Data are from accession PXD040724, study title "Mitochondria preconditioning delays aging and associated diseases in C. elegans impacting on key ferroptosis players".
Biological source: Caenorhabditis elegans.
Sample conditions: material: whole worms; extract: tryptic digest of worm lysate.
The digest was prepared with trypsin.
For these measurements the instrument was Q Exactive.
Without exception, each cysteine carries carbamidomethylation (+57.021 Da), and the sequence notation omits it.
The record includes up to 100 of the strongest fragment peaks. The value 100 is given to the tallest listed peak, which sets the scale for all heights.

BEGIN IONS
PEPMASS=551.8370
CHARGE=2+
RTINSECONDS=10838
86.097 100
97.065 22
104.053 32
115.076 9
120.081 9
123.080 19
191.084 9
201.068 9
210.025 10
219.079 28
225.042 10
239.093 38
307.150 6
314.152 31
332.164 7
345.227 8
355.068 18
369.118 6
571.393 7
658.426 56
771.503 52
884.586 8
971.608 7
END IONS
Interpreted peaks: 86.097 = L/I immonium, 658.426 = y6, 771.503 = y7, 104.053 = M immonium, 314.152 = b3-H2O, 219.079 = b2, 191.084 = a2, 201.068 = b2-H2O, 345.227 = y3, 884.586 = y8, 332.164 = b3, 971.608 = y9, 571.393 = y5
Call: MSILSLLLGR
Est. probability: 0.99
Chemical formula: C49H91N13O13S; Bond coverage: 6 of 9; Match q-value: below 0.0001; Order not shown by the fragments: L8-R10